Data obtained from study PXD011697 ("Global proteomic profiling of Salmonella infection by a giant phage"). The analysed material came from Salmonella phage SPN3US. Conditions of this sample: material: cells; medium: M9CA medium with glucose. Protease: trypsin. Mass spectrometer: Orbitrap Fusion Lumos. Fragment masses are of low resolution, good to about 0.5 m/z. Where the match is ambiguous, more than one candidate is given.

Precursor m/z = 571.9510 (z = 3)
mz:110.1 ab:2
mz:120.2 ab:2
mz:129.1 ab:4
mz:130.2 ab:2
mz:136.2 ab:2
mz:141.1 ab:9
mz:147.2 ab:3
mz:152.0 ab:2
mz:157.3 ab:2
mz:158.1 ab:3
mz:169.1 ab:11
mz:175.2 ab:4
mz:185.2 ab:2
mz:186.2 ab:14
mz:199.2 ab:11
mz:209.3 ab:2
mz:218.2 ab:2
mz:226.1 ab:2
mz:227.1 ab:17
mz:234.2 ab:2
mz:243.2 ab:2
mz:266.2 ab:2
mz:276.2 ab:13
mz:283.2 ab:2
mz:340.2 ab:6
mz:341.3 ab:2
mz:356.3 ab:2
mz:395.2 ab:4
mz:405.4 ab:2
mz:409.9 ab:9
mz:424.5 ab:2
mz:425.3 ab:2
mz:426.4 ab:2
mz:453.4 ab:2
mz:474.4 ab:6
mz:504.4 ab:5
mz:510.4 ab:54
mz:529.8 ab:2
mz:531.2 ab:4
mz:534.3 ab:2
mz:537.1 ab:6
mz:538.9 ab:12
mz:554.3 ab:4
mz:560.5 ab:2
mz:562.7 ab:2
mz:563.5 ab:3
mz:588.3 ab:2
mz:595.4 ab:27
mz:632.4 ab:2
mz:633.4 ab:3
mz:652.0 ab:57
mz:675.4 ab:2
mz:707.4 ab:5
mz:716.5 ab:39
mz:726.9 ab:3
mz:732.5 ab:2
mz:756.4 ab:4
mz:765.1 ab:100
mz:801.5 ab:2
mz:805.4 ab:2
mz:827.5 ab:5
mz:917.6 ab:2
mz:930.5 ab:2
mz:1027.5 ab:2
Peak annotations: y1 +R (175.2), y2 +T (276.2), y3 +E (405.4), y6^2+ +QRE (409.9), y7^2+ +E (474.4), y8^2+ +E (538.9), y9^2+ +L (595.4), y10^2+ +L (652.0), y11^2+ +E (716.5), y12^2+ +P (765.1), y12^3+ (510.4), b2 +AN (186.2), b2-17 (169.1), b4-17 (395.2)
First choice: ANPELLEEQREETR (confidence 99%)
Modifications: none | Molecular formula: C70H116N22O28 | Theoretical neutral mass: 1712.8329 Da | Explained intensity: 69% | Backbone bonds with an ion: 10 of 13 | Neutral mass: 1712.831 Da | Order not fixed by the main ion series: A1-N2, Q9-E11